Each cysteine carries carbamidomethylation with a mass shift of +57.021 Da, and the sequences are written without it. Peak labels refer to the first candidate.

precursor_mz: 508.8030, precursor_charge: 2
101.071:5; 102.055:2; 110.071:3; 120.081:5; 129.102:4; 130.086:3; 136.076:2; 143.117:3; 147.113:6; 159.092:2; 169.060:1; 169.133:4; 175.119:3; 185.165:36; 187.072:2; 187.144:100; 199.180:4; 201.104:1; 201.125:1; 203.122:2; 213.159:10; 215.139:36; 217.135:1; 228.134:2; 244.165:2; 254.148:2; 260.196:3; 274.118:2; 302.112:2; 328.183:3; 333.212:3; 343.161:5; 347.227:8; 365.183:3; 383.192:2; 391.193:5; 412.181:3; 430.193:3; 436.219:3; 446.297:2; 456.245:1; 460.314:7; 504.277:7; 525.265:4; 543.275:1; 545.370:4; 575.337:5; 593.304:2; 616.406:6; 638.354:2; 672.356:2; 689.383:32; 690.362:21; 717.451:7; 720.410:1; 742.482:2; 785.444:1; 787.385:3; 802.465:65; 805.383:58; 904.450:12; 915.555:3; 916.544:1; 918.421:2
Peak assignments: 129.102 y1-H2O, 130.086 y1-NH3, 147.113 y1, 187.144 a2, 201.125 int. LS, 215.139 b2, 228.134 int. IN, 260.196 y2, 343.161 int. IND, 347.227 y3, 430.193 int. NDLS, 456.245 int. LIND, 460.314 y4, 575.337 y5, 672.356 y6-NH3, 689.383 y6, 785.444 y7-NH3, 802.465 y7, 915.555 y8
Possible sequences:
#1 TLINDLSIK	99%
Modified residues: none; Cleavages seen: 8 of 8; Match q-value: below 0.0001; Measured neutral mass: 1015.591 Da
Probable second peptide in the scan: IVDWLSER (2+, m/z 509.27): 175.119 y1, 213.159 b2, 328.183 b3, 391.193 y3, 504.277 y4, 805.383 y6, 904.450 y7

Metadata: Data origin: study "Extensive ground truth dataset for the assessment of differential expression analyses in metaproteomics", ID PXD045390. The peptides come from proteins digested with trypsin. Tandem mass spectra were obtained on Orbitrap Exploris 480 by means of HCD fragmentation.